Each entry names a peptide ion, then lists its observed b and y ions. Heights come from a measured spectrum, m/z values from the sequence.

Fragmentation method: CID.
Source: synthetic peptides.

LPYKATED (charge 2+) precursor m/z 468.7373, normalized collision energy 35
211.144 = 5 (b2)
364.135 = 4 (y3)
374.207 = 1 (b3)
402.219 = 7 (b7++)
412.195 = 100 (y7++)
563.267 = 3 (y5)
674.387 = 2 (b6)
726.330 = 21 (y6)
803.430 = 5 (b7)
823.383 = 14 (y7)

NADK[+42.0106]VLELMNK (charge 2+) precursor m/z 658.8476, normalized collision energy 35
186.087 = 1 (b2)
261.156 = 22 (y2)
285.648 = 5 (b5++)
301.114 = 4 (b3)
317.665 = 4 (y5++)
374.207 = 4 (y6++)
392.196 = 35 (y3)
471.220 = 26 (b4)
505.280 = 56 (y4)
508.794 = 3 (y8++)
528.773 = 2 (b9++)
566.308 = 15 (y9++)
570.288 = 48 (b5)
585.795 = 1 (b10++)
601.826 = 14 (y10++)
634.323 = 63 (y5)
683.372 = 27 (b6)
747.407 = 100 (y6)
812.415 = 31 (b7)
846.475 = 56 (y7)
925.499 = 35 (b8)
1016.581 = 23 (y8)
1056.539 = 32 (b9)
1131.608 = 43 (y9)
1170.582 = 11 (b10)

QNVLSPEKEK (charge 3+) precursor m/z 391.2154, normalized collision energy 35
315.676 = 37 (y5++)
359.193 = 100 (y6++)
415.735 = 58 (y7++)
465.269 = 37 (y8++)
513.267 = 11 (b9++)
522.290 = 11 (y9++)
630.346 = 11 (y5)

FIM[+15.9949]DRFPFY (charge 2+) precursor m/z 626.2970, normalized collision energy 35
182.081 = 3 (y1)
261.160 = 12 (b2)
329.150 = 6 (y2)
408.195 = 9 (b3)
413.699 = 3 (b6++)
426.202 = 42 (y3)
462.226 = 27 (b7++)
496.221 = 15 (y7++)
523.222 = 5 (b4)
535.760 = 100 (b8++)
552.763 = 8 (y8++)
573.271 = 16 (y4)
679.323 = 16 (b5)
729.372 = 6 (y5)
826.392 = 63 (b6)
844.399 = 25 (y6)
923.444 = 4 (b7)
991.434 = 61 (y7)
1070.513 = 17 (b8)

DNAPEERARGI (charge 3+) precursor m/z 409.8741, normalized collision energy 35
230.077 = 23 (b2)
286.685 = 1 (y5++)
301.114 = 10 (b3)
345.224 = 2 (y3)
351.206 = 11 (y6++)
398.167 = 79 (b4)
416.262 = 19 (y4)
464.254 = 75 (y8++)
499.773 = 100 (y9++)
527.210 = 1 (b5)
548.760 = 10 (b10++)
556.794 = 5 (y10++)

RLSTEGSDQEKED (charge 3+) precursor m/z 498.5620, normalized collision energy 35
263.087 = 4 (y2)
322.672 = 3 (b6++)
324.645 = 3 (y5++)
357.224 = 2 (b3)
366.188 = 4 (b7++)
382.159 = 11 (y6++)
391.182 = 5 (y3)
423.701 = 11 (b8++)
425.675 = 4 (y7++)
454.186 = 71 (y8++)
458.272 = 4 (b4)
487.731 = 18 (b9++)
520.225 = 7 (y4)
552.252 = 9 (b10++)
569.231 = 2 (y10++)
587.315 = 6 (b5)
616.299 = 19 (b11++)
644.336 = 56 (b6)
648.284 = 7 (y5)
680.821 = 100 (b12++)
731.368 = 4 (b7)
763.310 = 4 (y6)
846.395 = 2 (b8)

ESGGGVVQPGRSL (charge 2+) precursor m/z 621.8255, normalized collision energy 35
219.134 = 2 (y2)
432.257 = 2 (y4)
487.215 = 7 (b6)
512.762 = 5 (b11++)
513.788 = 3 (y11++)
529.309 = 100 (y5)
556.278 = 4 (b12++)
557.304 = 2 (y12++)
586.283 = 15 (b7)
657.368 = 47 (y6)
714.342 = 31 (b8)
756.436 = 27 (y7)
855.505 = 2 (y8)
912.526 = 2 (y9)
1024.517 = 2 (b11)
1026.569 = 1 (y11)

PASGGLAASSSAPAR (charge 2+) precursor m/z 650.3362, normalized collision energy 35
256.129 = 6 (b3)
313.151 = 3 (b4)
343.209 = 24 (y3)
370.172 = 5 (b5)
414.246 = 16 (y4)
465.754 = 13 (y10++)
483.256 = 22 (b6)
501.278 = 17 (y5)
554.293 = 22 (b7)
566.291 = 3 (y13++)
588.310 = 31 (y6)
601.810 = 2 (y14++)
625.330 = 20 (b8)
675.342 = 71 (y7)
712.362 = 9 (b9)
746.379 = 87 (y8)
799.394 = 7 (b10)
817.416 = 100 (y9)
886.427 = 6 (b11)
930.500 = 16 (y10)
957.464 = 10 (b12)
987.522 = 14 (y11)
1044.543 = 15 (y12)
1125.553 = 2 (b14)
1131.575 = 37 (y13)
1202.612 = 5 (y14)

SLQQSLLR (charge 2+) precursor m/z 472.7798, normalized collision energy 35
175.119 = 14 (y1)
201.123 = 21 (b2)
244.663 = 2 (y4++)
288.203 = 25 (y2)
329.182 = 10 (b3)
372.722 = 100 (y6++)
401.287 = 10 (y3)
429.264 = 10 (y7++)
457.241 = 18 (b4)
488.319 = 28 (y4)
544.273 = 5 (b5)
616.378 = 47 (y5)
657.357 = 9 (b6)
744.436 = 61 (y6)
770.441 = 10 (b7)

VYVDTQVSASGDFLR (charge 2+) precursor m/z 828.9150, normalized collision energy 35
263.139 = 4 (b2)
288.203 = 3 (y2)
362.207 = 2 (b3)
435.271 = 7 (y3)
477.234 = 4 (b4)
550.298 = 7 (y4)
578.282 = 5 (b5)
590.801 = 2 (y11++)
607.320 = 30 (y5)
648.315 = 2 (y12++)
694.352 = 47 (y6)
697.849 = 18 (y13++)
706.341 = 26 (b6)
765.389 = 32 (y7)
779.381 = 3 (y14++)
805.409 = 45 (b7)
852.421 = 100 (y8)
892.441 = 11 (b8)
951.489 = 50 (y9)
963.478 = 18 (b9)
1050.510 = 12 (b10)
1079.548 = 16 (y10)
1107.532 = 3 (b11)
1180.596 = 12 (y11)
1222.559 = 5 (b12)
1295.623 = 19 (y12)
1369.627 = 4 (b13)
1394.691 = 10 (y13)
1482.711 = 7 (b14)

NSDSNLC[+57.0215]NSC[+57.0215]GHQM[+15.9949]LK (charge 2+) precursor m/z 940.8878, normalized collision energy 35
404.141 = 9 (b4)
407.232 = 11 (y3)
518.184 = 37 (b5)
535.291 = 9 (y4)
625.757 = 4 (y10++)
631.268 = 37 (b6)
672.350 = 24 (y5)
673.746 = 9 (b12++)
682.299 = 11 (y11++)
729.371 = 33 (y6)
737.775 = 9 (b13++)
739.321 = 7 (y12++)
782.837 = 100 (y13++)
791.299 = 13 (b7)
811.293 = 17 (b14++)
840.350 = 20 (y14++)
867.835 = 19 (b15++)
883.866 = 24 (y15++)
889.402 = 70 (y7)
905.342 = 59 (b8)
976.434 = 61 (y8)
992.374 = 4 (b9)
1090.477 = 46 (y9)
1152.404 = 11 (b10)
1250.507 = 83 (y10)
1346.485 = 35 (b12)
1363.592 = 20 (y11)
1474.543 = 9 (b13)
1621.579 = 4 (b14)